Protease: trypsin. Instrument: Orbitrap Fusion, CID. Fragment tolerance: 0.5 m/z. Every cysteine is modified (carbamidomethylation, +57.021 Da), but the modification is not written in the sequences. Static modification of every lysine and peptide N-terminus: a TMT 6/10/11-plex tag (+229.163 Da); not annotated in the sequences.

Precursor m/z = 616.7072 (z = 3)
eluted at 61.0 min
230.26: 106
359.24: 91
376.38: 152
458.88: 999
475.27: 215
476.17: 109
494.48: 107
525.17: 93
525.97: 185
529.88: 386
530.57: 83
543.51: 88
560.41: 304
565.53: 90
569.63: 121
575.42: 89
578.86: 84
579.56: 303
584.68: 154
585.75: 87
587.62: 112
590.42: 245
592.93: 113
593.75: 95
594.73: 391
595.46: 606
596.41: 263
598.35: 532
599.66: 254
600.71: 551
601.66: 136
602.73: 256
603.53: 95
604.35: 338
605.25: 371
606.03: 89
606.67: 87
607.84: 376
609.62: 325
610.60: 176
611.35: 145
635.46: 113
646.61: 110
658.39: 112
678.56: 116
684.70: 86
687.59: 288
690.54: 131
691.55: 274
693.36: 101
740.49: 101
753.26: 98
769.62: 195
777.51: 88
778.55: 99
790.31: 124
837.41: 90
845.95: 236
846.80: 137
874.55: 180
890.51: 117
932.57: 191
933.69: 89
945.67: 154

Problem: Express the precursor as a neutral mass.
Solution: M = (m/z − 1.00728) × 3 = 1847.100 Da.

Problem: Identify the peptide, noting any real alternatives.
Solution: DKVDAAVSEVK
ID confidence: 99%

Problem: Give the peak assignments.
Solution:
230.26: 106 n/a
359.24: 91 y1-NH3+
376.38: 152 y1+
458.88: 999 b4++
475.27: 215 y2+
476.17: 109 n/a
494.48: 107 b5++
525.17: 93 n/a
525.97: 185 n/a
529.88: 386 b6++
530.57: 83 n/a
543.51: 88 n/a
560.41: 304 n/a
565.53: 90 n/a
569.63: 121 n/a
575.42: 89 n/a
578.86: 84 n/a
579.56: 303 b7++
584.68: 154 n/a
585.75: 87 n/a
587.62: 112 n/a
590.42: 245 n/a
592.93: 113 n/a
593.75: 95 n/a
594.73: 391 n/a
595.46: 606 n/a
596.41: 263 n/a
598.35: 532 n/a
599.66: 254 n/a
600.71: 551 n/a
601.66: 136 n/a
602.73: 256 n/a
603.53: 95 n/a
604.35: 338 y3+
605.25: 371 n/a
606.03: 89 n/a
606.67: 87 n/a
607.84: 376 n/a
609.62: 325 n/a
610.60: 176 n/a
611.35: 145 n/a
635.46: 113 n/a
646.61: 110 n/a
658.39: 112 n/a
678.56: 116 n/a
684.70: 86 n/a
687.59: 288 b9++
690.54: 131 n/a
691.55: 274 y4+
693.36: 101 n/a
740.49: 101 n/a
753.26: 98 n/a
769.62: 195 n/a
777.51: 88 n/a
778.55: 99 n/a
790.31: 124 n/a
837.41: 90 n/a
845.95: 236 n/a
846.80: 137 n/a
874.55: 180 n/a
890.51: 117 n/a
932.57: 191 y7+
933.69: 89 y7+ isotope
945.67: 154 n/a

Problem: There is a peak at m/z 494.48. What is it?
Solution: At m/z 494.48 the ion is b5++, which denotes the first 5 residues (DKVDA), charge 2+.

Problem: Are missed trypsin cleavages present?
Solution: Missed cleavage count: 1; located after K2.